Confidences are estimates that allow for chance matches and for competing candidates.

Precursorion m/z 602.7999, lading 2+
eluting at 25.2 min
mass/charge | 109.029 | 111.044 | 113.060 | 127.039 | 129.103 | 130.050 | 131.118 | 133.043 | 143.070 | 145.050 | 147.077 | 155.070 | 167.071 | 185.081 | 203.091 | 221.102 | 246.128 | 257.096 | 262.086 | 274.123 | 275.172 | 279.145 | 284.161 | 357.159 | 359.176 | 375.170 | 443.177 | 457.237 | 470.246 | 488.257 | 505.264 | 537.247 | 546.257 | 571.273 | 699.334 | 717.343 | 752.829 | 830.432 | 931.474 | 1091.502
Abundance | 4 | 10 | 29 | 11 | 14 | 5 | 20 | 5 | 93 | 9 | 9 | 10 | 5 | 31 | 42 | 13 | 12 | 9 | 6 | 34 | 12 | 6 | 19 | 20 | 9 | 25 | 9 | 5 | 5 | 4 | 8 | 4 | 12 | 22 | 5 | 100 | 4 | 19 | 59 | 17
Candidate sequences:
1) IC(+57.02)TLPDTEKQ (near certain, 99%)
Modified residues: carbamidomethylation on C2 | Error: +3.9 ppm | Share of listed intensity explained: 55% | Protein match: Albumin (ALB, P02769) | Protein positions: 536-545 | Protein's organism: Bos taurus | Neutral mass: 1203.585 Da
Ions assigned: 147.077 is y1+ | 275.172 is y2+ | 505.264 is y4+ | 717.343 is y6+ | 359.176 is y6++ | 830.432 is y7+ | 931.474 is y8+ | 1091.502 is y9+ | 546.257 is y9++ | 274.123 is b2+ | 375.170 is b3+ | 488.257 is b4+ | 130.050 is y1-NH3+ | 699.334 is y6-H2O+ | 457.237 is y8-H2O++ | 537.247 is y9-H2O++ | 357.159 is b3-H2O+ | 470.246 is b4-H2O+ | 246.128 is a2+ | 262.086 is internal C(+57.02)T | 443.177 is internal PDTE | 571.273 is internal PDTEK | 133.043 is immonium C(cam)

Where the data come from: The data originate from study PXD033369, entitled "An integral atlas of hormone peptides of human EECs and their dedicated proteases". organism=Homo sapiens. Recorded for this sample: genotype: wild type. The spectra come from peptides that were not subjected to protease digestion. The instrument was Orbitrap Exploris 480.